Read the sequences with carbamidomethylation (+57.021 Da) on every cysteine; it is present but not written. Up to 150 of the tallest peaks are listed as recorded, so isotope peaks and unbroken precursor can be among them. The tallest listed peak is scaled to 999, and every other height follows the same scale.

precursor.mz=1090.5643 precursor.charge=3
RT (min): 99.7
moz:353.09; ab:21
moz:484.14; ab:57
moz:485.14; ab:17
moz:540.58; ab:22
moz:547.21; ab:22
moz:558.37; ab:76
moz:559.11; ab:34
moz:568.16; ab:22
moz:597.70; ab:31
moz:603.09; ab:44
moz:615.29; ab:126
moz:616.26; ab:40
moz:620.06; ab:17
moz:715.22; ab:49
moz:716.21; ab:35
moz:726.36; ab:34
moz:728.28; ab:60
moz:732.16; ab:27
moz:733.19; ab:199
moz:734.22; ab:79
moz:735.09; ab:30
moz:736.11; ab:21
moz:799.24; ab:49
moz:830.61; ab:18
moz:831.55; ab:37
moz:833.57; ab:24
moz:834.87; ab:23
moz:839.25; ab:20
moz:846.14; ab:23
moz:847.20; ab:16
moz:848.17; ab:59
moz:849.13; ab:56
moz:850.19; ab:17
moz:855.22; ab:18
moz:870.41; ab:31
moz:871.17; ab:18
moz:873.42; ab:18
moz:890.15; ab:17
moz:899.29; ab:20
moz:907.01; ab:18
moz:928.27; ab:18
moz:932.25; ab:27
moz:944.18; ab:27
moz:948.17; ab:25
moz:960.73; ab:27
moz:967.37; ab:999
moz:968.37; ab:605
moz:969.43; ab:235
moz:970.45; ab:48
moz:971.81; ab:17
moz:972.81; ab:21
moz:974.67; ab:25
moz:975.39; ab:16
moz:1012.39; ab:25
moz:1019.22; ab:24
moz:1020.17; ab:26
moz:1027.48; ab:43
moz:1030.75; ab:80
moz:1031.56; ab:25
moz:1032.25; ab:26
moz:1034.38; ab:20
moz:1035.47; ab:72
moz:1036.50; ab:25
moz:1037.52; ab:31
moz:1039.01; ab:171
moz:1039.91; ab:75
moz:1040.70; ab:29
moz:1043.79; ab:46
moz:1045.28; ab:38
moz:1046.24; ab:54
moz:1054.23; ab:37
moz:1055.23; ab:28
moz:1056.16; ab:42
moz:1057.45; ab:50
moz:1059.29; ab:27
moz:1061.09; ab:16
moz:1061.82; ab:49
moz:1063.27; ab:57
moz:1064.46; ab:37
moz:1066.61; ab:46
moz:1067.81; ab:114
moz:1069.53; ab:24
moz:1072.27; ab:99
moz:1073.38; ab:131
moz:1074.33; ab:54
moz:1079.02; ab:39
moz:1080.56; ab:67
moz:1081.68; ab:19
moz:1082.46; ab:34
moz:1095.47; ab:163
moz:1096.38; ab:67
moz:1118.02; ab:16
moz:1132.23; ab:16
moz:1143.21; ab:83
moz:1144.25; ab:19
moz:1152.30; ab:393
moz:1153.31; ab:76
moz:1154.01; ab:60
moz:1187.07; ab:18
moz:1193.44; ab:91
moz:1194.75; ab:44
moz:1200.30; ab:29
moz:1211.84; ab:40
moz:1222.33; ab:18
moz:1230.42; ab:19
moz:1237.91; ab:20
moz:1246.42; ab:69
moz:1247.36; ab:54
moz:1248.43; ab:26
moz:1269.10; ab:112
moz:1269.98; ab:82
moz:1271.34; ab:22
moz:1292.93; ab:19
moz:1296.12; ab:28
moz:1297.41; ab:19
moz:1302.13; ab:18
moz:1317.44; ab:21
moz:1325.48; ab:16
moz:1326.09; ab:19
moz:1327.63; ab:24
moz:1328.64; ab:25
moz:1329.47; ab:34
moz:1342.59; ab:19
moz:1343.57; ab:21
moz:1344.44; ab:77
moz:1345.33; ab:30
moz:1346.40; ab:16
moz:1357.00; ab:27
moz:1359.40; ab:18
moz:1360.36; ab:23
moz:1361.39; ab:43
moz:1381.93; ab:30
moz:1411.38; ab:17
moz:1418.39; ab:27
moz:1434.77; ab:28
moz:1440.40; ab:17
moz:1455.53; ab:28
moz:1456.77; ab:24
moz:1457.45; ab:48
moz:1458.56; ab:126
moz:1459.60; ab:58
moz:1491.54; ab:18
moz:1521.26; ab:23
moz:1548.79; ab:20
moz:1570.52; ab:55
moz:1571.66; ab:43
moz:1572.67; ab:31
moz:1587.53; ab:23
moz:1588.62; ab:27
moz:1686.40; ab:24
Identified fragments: 615.29: y6, 728.28: y7, 799.24: y8, 870.41: y9, 967.37: y10, 1080.56: y11, 1193.44: y12, 1012.39: y19^2, 1269.10: y24^2, 733.19: b8, 848.17: b9, 1046.24: b11, 1246.42: b13, 1458.56: b15, 1039.01: b20^2, 1095.47: b21^2, 1152.30: b22^2, 715.22: b8-18, 1143.21: b22-18^2, 616.26: y6 M+1, 734.22: b8 M+1, 968.37: y10 M+1, 1081.68: y11 M+1, 1247.36: b13 M+1, 1459.60: b15 M+1
Peptide call: GFSAADAIDPTSILVEDCDVLIPAALGGVINR, probability 0.99
Formula: C143H233N37O48S; Error: +1.9 ppm

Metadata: Proteolysis: trypsin. Fragmented by CID. Fragment m/z values are accurate only to about 0.5.